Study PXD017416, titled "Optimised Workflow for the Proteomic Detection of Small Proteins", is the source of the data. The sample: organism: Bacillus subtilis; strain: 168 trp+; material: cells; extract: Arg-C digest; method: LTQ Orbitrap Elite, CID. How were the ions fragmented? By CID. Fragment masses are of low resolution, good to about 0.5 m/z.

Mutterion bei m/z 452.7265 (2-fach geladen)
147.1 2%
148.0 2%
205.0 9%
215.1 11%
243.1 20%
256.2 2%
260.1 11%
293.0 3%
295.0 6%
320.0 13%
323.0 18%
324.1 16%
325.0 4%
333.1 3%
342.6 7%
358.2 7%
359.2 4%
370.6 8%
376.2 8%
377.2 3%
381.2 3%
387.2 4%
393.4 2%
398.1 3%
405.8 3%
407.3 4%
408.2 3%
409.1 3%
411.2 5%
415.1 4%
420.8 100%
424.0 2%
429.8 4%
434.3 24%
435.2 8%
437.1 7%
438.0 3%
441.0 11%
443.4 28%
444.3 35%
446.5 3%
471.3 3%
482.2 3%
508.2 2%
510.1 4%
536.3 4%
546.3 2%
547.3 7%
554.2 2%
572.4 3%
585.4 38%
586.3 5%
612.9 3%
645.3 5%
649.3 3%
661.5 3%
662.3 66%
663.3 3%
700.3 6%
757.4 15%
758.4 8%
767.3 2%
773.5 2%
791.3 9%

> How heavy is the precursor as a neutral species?
A neutral mass of 903.438 Da follows from (m/z − 1.00728) × 2.

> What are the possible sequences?
M[+15.9949]GDPEVLK 0.99

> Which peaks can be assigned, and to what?
y1 (147.1) | b2 (205.0) | y2-NH3 (243.1) | y2 (260.1) | b3 (320.0) | y3 (359.2) | y5 (585.4) | y5 M+1 (586.3) | b6 (645.3) | y6 (700.3) | y7 (757.4)

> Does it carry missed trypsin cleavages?
Zero.

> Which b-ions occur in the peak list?
b2, b3 and b6.

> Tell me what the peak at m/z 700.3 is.
m/z 700.3 is identified as y6, representing the last 6 residues (DPEVLK), charge 1+.

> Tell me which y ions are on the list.
y1, y2, y3, y5, y6 and y7.